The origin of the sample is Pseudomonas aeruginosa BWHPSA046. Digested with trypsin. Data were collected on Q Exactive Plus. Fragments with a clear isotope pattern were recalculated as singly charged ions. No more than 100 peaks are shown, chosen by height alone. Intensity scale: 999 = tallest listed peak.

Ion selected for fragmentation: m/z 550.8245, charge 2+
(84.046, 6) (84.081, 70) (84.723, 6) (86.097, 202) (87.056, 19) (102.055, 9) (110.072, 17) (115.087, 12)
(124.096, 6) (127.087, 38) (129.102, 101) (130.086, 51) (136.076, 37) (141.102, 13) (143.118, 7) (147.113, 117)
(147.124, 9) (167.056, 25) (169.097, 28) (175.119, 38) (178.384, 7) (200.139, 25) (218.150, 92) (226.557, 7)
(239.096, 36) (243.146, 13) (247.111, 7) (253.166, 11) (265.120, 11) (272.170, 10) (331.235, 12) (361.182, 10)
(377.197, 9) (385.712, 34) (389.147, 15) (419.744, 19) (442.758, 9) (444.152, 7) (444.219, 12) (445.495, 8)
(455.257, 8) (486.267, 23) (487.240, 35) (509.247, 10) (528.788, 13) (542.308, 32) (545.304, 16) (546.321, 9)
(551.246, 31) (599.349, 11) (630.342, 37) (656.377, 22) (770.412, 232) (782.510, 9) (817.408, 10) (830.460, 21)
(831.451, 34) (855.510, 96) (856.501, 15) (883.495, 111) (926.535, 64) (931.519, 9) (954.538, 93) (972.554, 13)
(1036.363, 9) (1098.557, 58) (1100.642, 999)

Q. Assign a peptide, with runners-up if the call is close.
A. LRSEIGNLAK (99%)

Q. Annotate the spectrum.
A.
m/z 1100.642: precursor+
m/z 770.412: b(7)+
m/z 86.097: imm L/I
m/z 147.113: y(1)+
m/z 883.495: b(8)+
m/z 129.102: y(1)-H2O+
m/z 855.510: a(8)+
m/z 954.538: b(9)+
m/z 218.150: y(2)+
m/z 84.081: imm K-NH3
m/z 926.535: a(9)+
m/z 130.086: y(1)-NH3+
m/z 831.451: y(8)+
m/z 385.712: b(7)++
m/z 542.308: precursor-NH3++
m/z 200.139: y(2)-H2O+
m/z 486.267: b(4)+
m/z 656.377: b(6)+
m/z 87.056: imm N
m/z 331.235: y(3)+
m/z 253.166: b(2)-NH3+
m/z 599.349: b(5)+
m/z 377.197: b(7)-NH3++
m/z 102.055: imm E
m/z 84.046: imm E-H2O

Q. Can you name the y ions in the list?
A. y1, y2, y3 and y8.

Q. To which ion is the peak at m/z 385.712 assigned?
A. The m/z 385.712 peak is b(7)++, meaning the first 7 residues (LRSEIGN), charge 2+.